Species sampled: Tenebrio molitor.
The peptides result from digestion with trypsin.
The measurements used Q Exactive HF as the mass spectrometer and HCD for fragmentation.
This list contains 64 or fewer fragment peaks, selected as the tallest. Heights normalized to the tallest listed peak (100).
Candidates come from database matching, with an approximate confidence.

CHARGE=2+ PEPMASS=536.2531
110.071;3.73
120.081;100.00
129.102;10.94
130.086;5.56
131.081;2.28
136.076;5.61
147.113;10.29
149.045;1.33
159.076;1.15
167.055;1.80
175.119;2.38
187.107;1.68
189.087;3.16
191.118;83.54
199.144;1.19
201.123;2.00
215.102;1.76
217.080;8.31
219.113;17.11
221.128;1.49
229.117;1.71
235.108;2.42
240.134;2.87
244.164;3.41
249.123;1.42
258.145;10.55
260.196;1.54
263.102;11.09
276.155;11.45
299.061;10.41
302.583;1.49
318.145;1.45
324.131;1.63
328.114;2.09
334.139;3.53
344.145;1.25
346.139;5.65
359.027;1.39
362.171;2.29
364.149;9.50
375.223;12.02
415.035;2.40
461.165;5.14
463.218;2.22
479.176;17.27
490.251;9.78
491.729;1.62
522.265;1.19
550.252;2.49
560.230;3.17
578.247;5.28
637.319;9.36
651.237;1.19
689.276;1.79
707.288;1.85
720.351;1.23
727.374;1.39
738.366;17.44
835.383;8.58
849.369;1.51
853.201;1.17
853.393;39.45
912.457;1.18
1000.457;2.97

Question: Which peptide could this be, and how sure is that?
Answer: AFDTFDVEK
Estimated probability: 99%

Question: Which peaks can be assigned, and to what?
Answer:
120.081	immonium F
191.118	a2
853.393	y7
738.366	y6
479.176	internal DTFD
219.113	b2
375.223	y3
276.155	y2
263.102	internal FD
129.102	y1-H2O
258.145	y2-H2O
147.113	y1
490.251	y4
364.149	internal FDT
637.319	y5
835.383	y7-H2O
217.080	internal DT
346.139	internal FDT-H2O
130.086	y1-NH3
334.139	b3
189.087	internal DT-CO
1000.457	y8
235.108	internal FD-CO
362.171	internal FDV
463.218	internal TFDV
201.123	internal VE-CO
215.102	internal DV
229.117	internal VE
187.107	internal DV-CO
491.729	y8-H2O++
221.128	internal TF-CO
249.123	internal TF
344.145	internal DVE
720.351	y6-H2O

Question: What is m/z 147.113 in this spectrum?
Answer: That peak, m/z 147.113, is y1: the last residue (K), charge 1+.

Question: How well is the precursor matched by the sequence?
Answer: The calculated m/z is 536.2533, so the error is -0.4 ppm.